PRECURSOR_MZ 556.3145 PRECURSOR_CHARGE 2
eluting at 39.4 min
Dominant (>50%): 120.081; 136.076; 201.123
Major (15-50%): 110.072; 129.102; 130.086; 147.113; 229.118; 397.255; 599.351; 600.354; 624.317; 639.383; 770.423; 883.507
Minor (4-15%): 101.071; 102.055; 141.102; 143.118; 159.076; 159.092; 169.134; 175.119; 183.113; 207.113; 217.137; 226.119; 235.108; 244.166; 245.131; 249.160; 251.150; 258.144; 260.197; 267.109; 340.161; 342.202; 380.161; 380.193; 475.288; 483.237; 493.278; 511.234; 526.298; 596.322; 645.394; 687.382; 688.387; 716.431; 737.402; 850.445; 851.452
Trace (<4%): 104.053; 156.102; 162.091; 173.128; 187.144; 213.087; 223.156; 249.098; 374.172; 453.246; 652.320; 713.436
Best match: DIIMLEHIK (prob. 0.99)
Modified residues: none | Chemical formula: C50H86N12O14S | Explained intensity: 57% | Cleavages seen: 7 of 8 | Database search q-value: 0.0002 | Residues the ladder does not order: D1-I2
Peak annotations: y1 +K at 147.113, y2 +I at 260.197, y3 +H at 397.255, y4 +E at 526.298, y5 +L at 639.383, y6 +M at 770.423, y7 +I at 883.507, b2 +DI at 229.118, b3 +I at 342.202, y1-H2O at 129.102, y1-NH3 at 130.086, a2 at 201.123, internal IM-CO at 217.137, internal HI-CO at 223.156, internal IM at 245.131, internal EH-H2O at 249.098, internal HI at 251.150, internal EH at 267.109, internal MLE at 374.172, internal LEH at 380.193, internal LEHI at 493.278, internal MLEH at 511.234, imm. E at 102.055, imm. M at 104.053, imm. H at 110.072

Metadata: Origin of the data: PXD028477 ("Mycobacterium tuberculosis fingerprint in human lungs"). Species listed for the study: Homo sapiens and Mycobacterium tuberculosis H37Rv. The sample: material: exhaled breath condensate; extract: total protein, trypsin digest. Protease used: trypsin. The instrument used was Q Exactive HF-X.